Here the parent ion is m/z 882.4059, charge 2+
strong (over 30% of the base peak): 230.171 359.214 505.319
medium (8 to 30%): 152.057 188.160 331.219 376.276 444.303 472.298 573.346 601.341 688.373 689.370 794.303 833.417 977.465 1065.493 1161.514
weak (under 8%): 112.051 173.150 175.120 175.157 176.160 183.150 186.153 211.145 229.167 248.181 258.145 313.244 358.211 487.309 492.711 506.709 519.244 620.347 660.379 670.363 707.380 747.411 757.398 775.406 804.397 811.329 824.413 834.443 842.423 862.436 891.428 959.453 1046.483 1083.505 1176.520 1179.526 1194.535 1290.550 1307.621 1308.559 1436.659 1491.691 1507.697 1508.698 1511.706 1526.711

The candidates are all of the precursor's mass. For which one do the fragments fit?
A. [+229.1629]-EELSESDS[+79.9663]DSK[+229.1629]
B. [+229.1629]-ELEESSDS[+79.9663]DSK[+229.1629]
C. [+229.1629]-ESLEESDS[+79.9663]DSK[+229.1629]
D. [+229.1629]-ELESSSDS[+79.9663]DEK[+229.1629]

Which one? D, [+229.1629]-ELESSSDS[+79.9663]DEK[+229.1629]. Match counts for b and y ions: 4 for A, 4 for B, 3 for C and 10 for D.

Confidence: highly likely, 95%
Annotated peaks: 230.171 (cleaved tag) | 331.219 (a1) | 359.214 (b1) | 376.276 (y1) | 444.303 (a2) | 472.298 (b2) | 487.309 (y2-H2O) | 505.319 (y2) | 573.346 (a3) | 601.341 (b3) | 620.347 (y3) | 660.379 (a4) | 670.363 (b4-H2O) | 688.373 (b4) | 689.370 (y4-H3PO4) | 747.411 (a5) | 757.398 (b5-H2O) | 775.406 (b5) | 804.397 (y5-H3PO4) | 833.417 (parent-H3PO4++) | 834.443 (a6) | 862.436 (b6) | 891.428 (y6-H3PO4) | 959.453 (b7-H2O) | 977.465 (b7) | 1046.483 (b8-H3PO4) | 1065.493 (y8-H3PO4) | 1161.514 (b9-H3PO4) | 1194.535 (y9-H3PO4) | 1290.550 (b10-H3PO4) | 1307.621 (y10-H3PO4)